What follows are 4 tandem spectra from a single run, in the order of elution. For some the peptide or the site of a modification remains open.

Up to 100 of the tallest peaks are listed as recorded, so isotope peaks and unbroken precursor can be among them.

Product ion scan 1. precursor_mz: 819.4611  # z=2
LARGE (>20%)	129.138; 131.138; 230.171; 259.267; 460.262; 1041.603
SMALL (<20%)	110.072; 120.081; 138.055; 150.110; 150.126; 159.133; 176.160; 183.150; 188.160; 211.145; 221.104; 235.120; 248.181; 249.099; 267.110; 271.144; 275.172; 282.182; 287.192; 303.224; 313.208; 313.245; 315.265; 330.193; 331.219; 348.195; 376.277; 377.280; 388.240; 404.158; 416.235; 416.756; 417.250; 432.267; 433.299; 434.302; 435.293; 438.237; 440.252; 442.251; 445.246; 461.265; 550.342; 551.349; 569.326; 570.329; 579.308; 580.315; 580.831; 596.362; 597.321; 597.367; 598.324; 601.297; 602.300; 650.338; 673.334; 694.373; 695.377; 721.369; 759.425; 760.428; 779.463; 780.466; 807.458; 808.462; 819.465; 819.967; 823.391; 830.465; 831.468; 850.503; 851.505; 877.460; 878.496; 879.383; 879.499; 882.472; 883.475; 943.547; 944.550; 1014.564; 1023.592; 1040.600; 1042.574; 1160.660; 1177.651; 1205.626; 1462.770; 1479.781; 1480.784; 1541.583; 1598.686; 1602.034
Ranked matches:
1) [TMT6plex]-TEHPLAYYGK[TMT6plex] isolated at M+1 (0.99)
Elemental formula: C71[13C]8H119N15[15N]2O20
Backbone bonds with an ion: 9 of 9
Residues the ladder does not order: none
Peaks accounted for:
- 110.072: Imm-H
- 129.138: reporter ion
- 131.138: reporter ion
- 183.150: int PL-28
- 211.145: int PL
- 230.171: intact tag
- 235.120: int HP
- 249.099: int EH-18
- 267.110: int EH
- 282.182: int PLA
- 303.224: a(1)
- 331.219: b(1)
- 348.195: int LAY
- 376.277: y(1)
- 377.280: y(1) M+1
- 432.267: a(2)
- 433.299: y(2)
- 434.302: y(2) M+1
- 442.251: b(2)-18
- 445.246: int PLAY
- 460.262: b(2)
- 461.265: b(2) M+1
- 569.326: a(3)
- 570.329: a(3) M+1
- 579.308: b(3)-18
- 580.315: b(3)-18 M+1
- 596.362: y(3)
- 597.321: b(3)
- 597.367: y(3) M+1
- 598.324: b(3) M+1
- 694.373: b(4)
- 695.377: b(4) M+1
- 759.425: y(4)
- 760.428: y(4) M+1
- 779.463: a(5)
- 780.466: a(5) M+1
- 807.458: b(5)
- 808.462: b(5) M+1
- 830.465: y(5)
- 831.468: y(5) M+1
- 850.503: a(6)
- 851.505: a(6) M+1
- 878.496: b(6)
- 879.499: b(6) M+1
- 943.547: y(6)
- 944.550: y(6) M+1
- 1040.600: y(7)
- 1041.603: y(7) M+1
- 1177.651: y(8)

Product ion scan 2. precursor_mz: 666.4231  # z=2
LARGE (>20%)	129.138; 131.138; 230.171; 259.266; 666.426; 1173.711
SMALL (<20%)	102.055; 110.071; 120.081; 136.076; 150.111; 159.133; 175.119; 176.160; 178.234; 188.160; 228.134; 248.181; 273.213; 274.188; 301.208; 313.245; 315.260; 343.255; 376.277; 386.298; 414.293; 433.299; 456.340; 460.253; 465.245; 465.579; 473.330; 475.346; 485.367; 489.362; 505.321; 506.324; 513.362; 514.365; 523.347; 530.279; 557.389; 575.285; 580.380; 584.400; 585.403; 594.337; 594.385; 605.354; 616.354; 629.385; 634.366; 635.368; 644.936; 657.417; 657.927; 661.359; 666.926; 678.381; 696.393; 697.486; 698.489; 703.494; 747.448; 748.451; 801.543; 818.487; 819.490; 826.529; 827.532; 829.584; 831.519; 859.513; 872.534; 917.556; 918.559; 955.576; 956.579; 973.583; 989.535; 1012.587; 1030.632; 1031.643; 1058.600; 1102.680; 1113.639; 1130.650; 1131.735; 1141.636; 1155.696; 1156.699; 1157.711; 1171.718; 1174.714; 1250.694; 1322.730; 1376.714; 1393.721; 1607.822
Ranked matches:
1) [TMT6plex]-ALVALEEK[TMT6plex] isolated at M+1 (0.99)
Elemental formula: C55[13C]8H109N11[15N]2O17
Backbone bonds with an ion: 7 of 7
Residues the ladder does not order: none
Peaks accounted for:
- 102.055: Imm-E
- 129.138: reporter ion
- 131.138: reporter ion
- 230.171: intact tag
- 273.213: a(1)
- 301.208: b(1)
- 376.277: y(1)
- 386.298: a(2)
- 414.293: b(2)
- 485.367: a(3)
- 505.321: y(2)
- 506.324: y(2) M+1
- 513.362: b(3)
- 514.365: b(3) M+1
- 584.400: b(4)
- 585.403: b(4) M+1
- 616.354: y(3)-18
- 634.366: y(3)
- 635.368: y(3) M+1
- 657.417: precursor-17^2
- 697.486: b(5)
- 698.489: b(5) M+1
- 747.448: y(4)
- 748.451: y(4) M+1
- 818.487: y(5)
- 819.490: y(5) M+1
- 826.529: b(6)
- 827.532: b(6) M+1
- 917.556: y(6)
- 918.559: y(6) M+1
- 955.576: b(7)
- 956.579: b(7) M+1
- 1030.632: y(7)
- 1031.643: y(7) M+1

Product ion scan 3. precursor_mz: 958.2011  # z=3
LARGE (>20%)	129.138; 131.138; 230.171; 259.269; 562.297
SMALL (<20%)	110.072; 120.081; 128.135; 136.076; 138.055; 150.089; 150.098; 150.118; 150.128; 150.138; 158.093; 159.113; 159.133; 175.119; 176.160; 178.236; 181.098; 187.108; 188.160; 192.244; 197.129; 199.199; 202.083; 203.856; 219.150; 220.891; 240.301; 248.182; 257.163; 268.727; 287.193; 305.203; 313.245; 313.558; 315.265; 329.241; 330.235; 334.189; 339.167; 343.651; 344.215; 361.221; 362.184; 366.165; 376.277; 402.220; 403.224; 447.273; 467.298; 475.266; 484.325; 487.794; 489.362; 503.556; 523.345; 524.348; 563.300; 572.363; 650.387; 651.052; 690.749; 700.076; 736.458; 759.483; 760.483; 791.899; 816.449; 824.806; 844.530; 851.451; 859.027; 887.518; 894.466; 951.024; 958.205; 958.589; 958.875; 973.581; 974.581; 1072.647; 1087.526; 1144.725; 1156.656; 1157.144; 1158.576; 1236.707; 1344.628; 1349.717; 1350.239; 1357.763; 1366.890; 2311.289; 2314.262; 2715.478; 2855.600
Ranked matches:
1) [TMT6plex]-GN[Deamidated]K[TMT6plex]VDVVK[TMT6plex]GEAYFVDSNSVR isolated at M+1 (0.80)
Peaks accounted for:
- 120.081: Imm-F
- 128.135: reporter ion
- 129.138: reporter ion
- 131.138: reporter ion
- 136.076: Imm-Y
- 158.093: y(1)-17
- 175.119: y(1)
- 230.171: intact tag
- 257.163: y(2)-17
- 287.193: b(1)
- 339.167: y(6)^2
- 361.221: y(3)
- 402.220: b(2)
- 403.224: b(2) M+1
- 475.266: y(4)
- 562.297: y(5)
- 563.300: y(5) M+1
- 572.363: int N[Deamidated]K[TMT6plex]V
- 759.483: b(3)
- 760.483: b(3) M+1
- 973.581: b(5)
- 974.581: b(5) M+1
- 1072.647: b(6)

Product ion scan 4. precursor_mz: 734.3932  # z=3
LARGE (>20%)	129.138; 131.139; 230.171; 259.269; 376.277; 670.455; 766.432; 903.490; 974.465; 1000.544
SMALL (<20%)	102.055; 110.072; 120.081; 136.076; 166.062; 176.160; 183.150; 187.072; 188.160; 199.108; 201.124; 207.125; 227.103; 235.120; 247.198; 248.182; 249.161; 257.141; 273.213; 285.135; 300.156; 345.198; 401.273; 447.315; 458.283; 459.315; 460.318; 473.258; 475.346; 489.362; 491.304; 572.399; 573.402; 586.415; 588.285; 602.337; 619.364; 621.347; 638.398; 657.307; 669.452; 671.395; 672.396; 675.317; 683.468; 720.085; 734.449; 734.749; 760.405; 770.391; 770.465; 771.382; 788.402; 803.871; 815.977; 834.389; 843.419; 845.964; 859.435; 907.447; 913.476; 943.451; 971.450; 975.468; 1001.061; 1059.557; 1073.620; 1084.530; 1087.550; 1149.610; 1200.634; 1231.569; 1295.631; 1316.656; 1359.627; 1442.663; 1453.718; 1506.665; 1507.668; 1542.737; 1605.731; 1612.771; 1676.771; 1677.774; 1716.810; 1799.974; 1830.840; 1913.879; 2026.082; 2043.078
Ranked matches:
1) [TMT6plex]-DQDSLADIIPHFQDK[TMT6plex] isolated at M+1 (0.99)
Elemental formula: C92[13C]8H156N22[15N]2O31
Backbone bonds with an ion: 14 of 14
Residues the ladder does not order: none
Peaks accounted for:
- 110.072: Imm-H
- 120.081: Imm-F
- 129.138: reporter ion
- 131.139: reporter ion
- 187.072: int AD
- 201.124: int SL
- 207.125: int PH-28
- 230.171: intact tag
- 235.120: int PH
- 257.141: int HF-28
- 285.135: int HF
- 300.156: int LAD
- 345.198: b(1)
- 376.277: y(1)
- 473.258: b(2)
- 491.304: y(2)
- 588.285: b(3)
- 602.337: y(3)-17
- 619.364: y(3)
- 657.307: b(4)-18
- 675.317: b(4)
- 760.405: a(5)
- 766.432: y(4)
- 770.391: b(5)-18
- 788.402: b(5)
- 859.435: b(6)
- 903.490: y(5)
- 974.465: b(7)
- 975.468: b(7) M+1
- 1000.544: y(6)
- 1059.557: a(8)
- 1087.550: b(8)
- 1200.634: b(9)

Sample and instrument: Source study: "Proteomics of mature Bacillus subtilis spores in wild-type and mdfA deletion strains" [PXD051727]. Species of origin: Bacillus subtilis PY79. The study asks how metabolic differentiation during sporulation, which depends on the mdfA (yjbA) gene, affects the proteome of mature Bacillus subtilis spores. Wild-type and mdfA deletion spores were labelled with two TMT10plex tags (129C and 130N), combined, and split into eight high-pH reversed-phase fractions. Sample conditions: strain: PY79; material: mature spores; extract: high pH reversed-phase peptide fraction; fraction: 4. The proteins had been digested by trypsin. Spectra were acquired on Orbitrap Fusion.